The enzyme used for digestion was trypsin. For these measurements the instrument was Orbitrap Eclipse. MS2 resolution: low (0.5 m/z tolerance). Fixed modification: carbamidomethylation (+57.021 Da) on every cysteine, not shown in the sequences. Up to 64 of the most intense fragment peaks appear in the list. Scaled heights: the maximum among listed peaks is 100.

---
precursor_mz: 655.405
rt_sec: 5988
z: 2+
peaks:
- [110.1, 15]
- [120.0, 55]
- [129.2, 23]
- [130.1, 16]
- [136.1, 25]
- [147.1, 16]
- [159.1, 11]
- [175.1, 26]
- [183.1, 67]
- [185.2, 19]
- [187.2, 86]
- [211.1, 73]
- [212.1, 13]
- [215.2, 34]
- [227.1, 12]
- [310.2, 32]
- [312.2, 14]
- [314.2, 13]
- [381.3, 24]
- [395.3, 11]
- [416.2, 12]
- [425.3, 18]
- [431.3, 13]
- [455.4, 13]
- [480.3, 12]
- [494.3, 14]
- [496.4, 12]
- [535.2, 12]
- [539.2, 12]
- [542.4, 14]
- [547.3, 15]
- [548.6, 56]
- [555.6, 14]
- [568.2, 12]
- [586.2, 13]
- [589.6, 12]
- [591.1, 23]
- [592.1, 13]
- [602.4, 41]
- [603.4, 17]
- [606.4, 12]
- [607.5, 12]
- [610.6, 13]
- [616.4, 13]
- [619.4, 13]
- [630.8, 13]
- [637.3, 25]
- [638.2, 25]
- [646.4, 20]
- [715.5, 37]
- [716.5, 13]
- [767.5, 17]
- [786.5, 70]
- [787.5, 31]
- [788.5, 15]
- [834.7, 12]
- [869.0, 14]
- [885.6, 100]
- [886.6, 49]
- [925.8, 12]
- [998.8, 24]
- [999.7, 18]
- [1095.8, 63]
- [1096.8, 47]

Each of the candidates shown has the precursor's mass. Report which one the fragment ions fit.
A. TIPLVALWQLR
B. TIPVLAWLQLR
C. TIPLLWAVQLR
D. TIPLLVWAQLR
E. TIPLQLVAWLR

A fits best.

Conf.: confident, 99%
Marked peaks:
m/z 159.1: Imm-W
m/z 175.1: y1
m/z 187.2: a2
m/z 215.2: b2
m/z 312.2: b3
m/z 416.2: y3
m/z 425.3: b4
m/z 496.4: a5
m/z 548.6: y9(2+)
m/z 602.4: y4
m/z 603.4: y4 13C
m/z 646.4: parent-H2O(2+)
m/z 715.5: y5
m/z 716.5: y5 13C
m/z 786.5: y6
m/z 787.5: y6 13C
m/z 885.6: y7
m/z 886.6: y7 13C
m/z 998.8: y8
m/z 999.7: y8 13C
m/z 1095.8: y9
m/z 1096.8: y9 13C